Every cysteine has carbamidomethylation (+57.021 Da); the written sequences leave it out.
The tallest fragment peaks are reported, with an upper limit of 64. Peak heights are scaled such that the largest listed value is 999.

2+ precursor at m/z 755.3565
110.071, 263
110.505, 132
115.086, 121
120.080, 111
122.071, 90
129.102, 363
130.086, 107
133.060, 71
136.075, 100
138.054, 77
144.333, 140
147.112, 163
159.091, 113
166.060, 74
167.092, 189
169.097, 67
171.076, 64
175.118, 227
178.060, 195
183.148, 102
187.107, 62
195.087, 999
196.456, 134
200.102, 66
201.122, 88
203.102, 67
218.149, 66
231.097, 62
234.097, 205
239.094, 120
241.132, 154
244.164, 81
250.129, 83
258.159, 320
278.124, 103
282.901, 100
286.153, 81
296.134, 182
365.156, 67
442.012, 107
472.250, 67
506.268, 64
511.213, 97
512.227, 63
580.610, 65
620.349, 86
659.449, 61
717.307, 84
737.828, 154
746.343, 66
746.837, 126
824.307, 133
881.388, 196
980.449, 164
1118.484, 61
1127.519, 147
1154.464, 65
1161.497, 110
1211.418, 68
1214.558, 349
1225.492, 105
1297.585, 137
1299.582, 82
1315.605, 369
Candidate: GHTSFVNTCYPAR [fairly confident]
Chemical formula: C65H96N20O20S
Monoisotopic mass: 1508.6830 Da
Error: +10.2 ppm
Backbone bonds with an ion: 7 of 12
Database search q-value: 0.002
Measured neutral mass: 1508.698 Da
Identified fragments: 175.118 = y1 +R; 506.268 = y4 +YPA; 881.388 = y7 +NTC; 980.449 = y8 +V; 1127.519 = y9 +F; 1214.558 = y10 +S; 1315.605 = y11 +T; 195.087 = b2 +GH; 296.134 = b3 +T; 1297.585 = y11-18; 278.124 = b3-18; 365.156 = b4-18; 512.227 = b5-18; 167.092 = a2; 746.343 = p-18(2+); 746.837 = p-17(2+); 169.097 = int(PA); 110.071 = imm H; 120.080 = imm F; 136.075 = imm Y

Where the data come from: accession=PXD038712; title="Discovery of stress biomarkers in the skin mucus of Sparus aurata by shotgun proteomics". Sampled organism(s): Sparus aurata. Experimental condition: material: skin mucus; treatment: hypoxia. Proteins were subjected to digestion with trypsin. The peptides were measured on Q Exactive.